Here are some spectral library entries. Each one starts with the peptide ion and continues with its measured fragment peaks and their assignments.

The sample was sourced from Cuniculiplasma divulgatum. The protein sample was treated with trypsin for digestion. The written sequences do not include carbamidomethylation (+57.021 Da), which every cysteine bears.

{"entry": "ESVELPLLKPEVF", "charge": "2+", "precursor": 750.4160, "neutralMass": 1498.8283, "mzs": [1499.839, 942.568, 807.402, 784.393, 784.871, 474.265, 619.342, 445.191, 558.277, 541.120, 540.265, 413.264, 667.880, 452.319, 742.892, 1055.650, 298.135, 491.248, 743.379, 770.401, 324.225, 793.346, 785.854, 716.730, 945.122, 543.119, 1184.699, 316.147, 743.154, 785.887, 757.398, 778.879, 777.485, 775.378, 804.345, 821.386, 527.281, 477.250, 784.066, 774.623, 530.282, 647.350, 732.429, 881.505, 769.331, 634.358, 242.183, 471.783], "intensities": [100, 31, 17, 6, 5, 5, 5, 5, 4, 4, 4, 3, 3, 3, 3, 3, 3, 3, 3, 2, 2, 2, 2, 2, 2, 2, 2, 2, 2, 2, 2, 2, 2, 2, 2, 1, 1, 1, 1, 1, 1, 1, 1, 1, 1, 1, 1, 1], "label": ["prec", "y8", "", "", "", "", "y5", "b4", "b5", "", "b5-H2O", "", "b12^2+", "", "", "y9", "b3-H2O", "y4", "", "", "", "", "", "", "", "", "y10", "b3", "", "", "", "", "", "", "", "", "", "", "", "", "a5", "", "y6", "b8", "", "", "", "y8^2+"]}
Posterior probability: 99%

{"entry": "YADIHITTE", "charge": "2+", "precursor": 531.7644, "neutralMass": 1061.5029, "mzs": [1062.511, 136.073, 828.415, 899.452, 366.175, 814.415, 207.110, 600.288, 713.372, 437.214, 110.068, 550.735, 249.107, 915.464, 251.147, 550.299, 148.059, 409.218, 350.137, 223.153, 479.261, 572.287, 897.450, 651.349, 186.085, 810.405, 796.401, 881.443, 364.232, 580.309, 797.394, 348.165, 136.197, 879.443, 1031.559, 663.349, 458.231, 435.225, 522.302, 119.046, 299.170, 130.048, 290.159, 730.360, 633.341, 504.247, 352.196, 91.050, 147.041, 279.142, 562.299, 541.763, 792.396, 685.371, 681.363], "intensities": [100, 54, 49, 34, 20, 19, 17, 15, 13, 13, 13, 12, 10, 10, 9, 9, 7, 6, 6, 5, 5, 4, 4, 3, 3, 3, 3, 3, 2, 2, 2, 2, 2, 2, 2, 2, 2, 1, 1, 1, 1, 1, 1, 1, 1, 1, 1, 1, 1, 1, 1, 1, 1, 1, 1], "label": ["prec", "Y immonium", "y7", "y8", "", "b7", "a2", "b5", "b6", "int ADIH", "", "", "y2", "b8", "", "", "y1", "", "b3", "", "int DIHI", "a5", "b8-H2O", "", "", "y7-H2O", "b7-H2O", "y8-H2O", "", "", "", "", "", "", "", "", "b8^2+", "", "", "", "", "y1-H2O", "", "", "", "", "", "", "", "", "", "", "", "a6", ""]}
Posterior probability: 90%

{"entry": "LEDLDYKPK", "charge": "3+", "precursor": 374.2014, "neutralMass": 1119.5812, "mzs": [878.466, 899.376, 244.163, 129.099, 650.352, 1120.578, 989.488, 201.121, 504.256, 535.322, 579.779, 992.455, 763.435, 344.143, 878.456, 358.159, 84.078, 245.111, 957.472, 229.116, 268.163, 372.257, 578.285, 251.101, 593.773, 199.069, 619.788, 226.153, 451.200, 372.256, 292.165, 217.134, 601.296, 586.271, 558.247, 739.996, 181.058, 562.818, 842.343, 312.143, 455.170, 880.468, 763.439, 428.681, 502.316, 245.075, 573.358, 586.274, 618.281, 358.157, 226.152, 292.163, 473.188, 542.793, 560.927, 598.748, 647.746, 644.272, 227.065, 217.079, 412.668, 455.881, 686.332, 621.753], "intensities": [100, 88, 60, 57, 56, 49, 44, 39, 34, 33, 24, 23, 23, 22, 20, 19, 18, 14, 14, 13, 12, 11, 10, 10, 9, 9, 9, 9, 8, 8, 8, 8, 8, 8, 8, 7, 7, 7, 7, 7, 7, 7, 7, 6, 6, 6, 6, 6, 6, 5, 5, 5, 5, 5, 5, 5, 5, 5, 5, 4, 4, 4, 4, 4], "label": ["y7", "", "y2", "", "y5", "prec", "y8-H2O", "", "y8^2+", "y4", "", "", "y6", "int DLD", "", "b3", "", "", "b8-NH3", "", "y4^2+", "y3", "", "", "", "", "", "y2-H2O", "", "", "", "", "", "b5", "", "", "", "", "", "", "", "", "", "", "", "", "", "", "", "", "", "", "int EDLD", "", "", "", "", "", "", "", "", "", "", ""]}
Posterior probability: 99%